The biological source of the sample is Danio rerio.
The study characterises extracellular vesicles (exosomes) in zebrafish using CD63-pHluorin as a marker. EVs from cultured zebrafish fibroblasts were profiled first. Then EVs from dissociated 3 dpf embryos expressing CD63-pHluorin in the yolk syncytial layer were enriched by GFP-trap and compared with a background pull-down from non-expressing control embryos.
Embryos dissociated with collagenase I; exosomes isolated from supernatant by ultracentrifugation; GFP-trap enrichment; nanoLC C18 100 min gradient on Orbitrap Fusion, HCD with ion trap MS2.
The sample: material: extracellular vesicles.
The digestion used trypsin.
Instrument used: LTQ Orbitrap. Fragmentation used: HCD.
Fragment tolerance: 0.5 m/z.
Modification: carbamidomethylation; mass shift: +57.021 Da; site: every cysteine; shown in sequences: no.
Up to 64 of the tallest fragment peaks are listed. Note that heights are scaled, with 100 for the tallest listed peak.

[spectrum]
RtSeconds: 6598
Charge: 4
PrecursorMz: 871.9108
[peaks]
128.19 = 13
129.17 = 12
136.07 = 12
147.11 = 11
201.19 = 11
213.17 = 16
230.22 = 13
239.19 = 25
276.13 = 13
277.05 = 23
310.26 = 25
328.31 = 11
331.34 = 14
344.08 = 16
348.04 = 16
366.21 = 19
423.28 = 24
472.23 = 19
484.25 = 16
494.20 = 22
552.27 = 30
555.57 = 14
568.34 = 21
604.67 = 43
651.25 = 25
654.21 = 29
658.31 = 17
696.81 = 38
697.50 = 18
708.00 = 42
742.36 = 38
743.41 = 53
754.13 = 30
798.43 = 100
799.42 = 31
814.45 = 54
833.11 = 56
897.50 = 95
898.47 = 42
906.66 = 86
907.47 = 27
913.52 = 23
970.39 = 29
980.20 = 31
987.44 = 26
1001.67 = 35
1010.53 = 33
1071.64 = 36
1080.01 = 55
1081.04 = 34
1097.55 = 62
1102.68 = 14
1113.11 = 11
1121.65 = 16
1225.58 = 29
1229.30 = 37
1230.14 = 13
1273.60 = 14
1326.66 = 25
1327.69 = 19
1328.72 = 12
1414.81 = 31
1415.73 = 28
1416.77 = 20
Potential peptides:
1. EVHQFSPFNEIHGAAM[+15.9949]M[+15.9949]EATQSLVFVEFEK	0.99
PTMs: oxidation on M16 and oxidation on M17
Elemental formula: C156H230N38O49S2
Precursor mass error: +0.7 ppm
Explained intensity: 51%
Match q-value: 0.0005
Protein match: Vitellogenin 2 (vtg2, Q1MTC4)
Position in protein: 240-269
Peak assignments: 147.11 y1, 201.19 a2, 276.13 y2, 366.21 b3, 423.28 y3, 494.20 b4, 552.27 y4, 604.67 b16^3, 651.25 y5, 696.81 b18^3, 754.13 b20^3, 798.43 y6, 799.42 y6 iso1, 833.11 b15^2, 897.50 y7, 898.47 y7 iso1, 906.66 b16^2, 980.20 b17^2, 1010.53 y8, 1080.01 b19^2, 1097.55 y9, 1121.65 b20-H2O^2, 1225.58 y10, 1326.66 y11, 1327.69 y11 iso1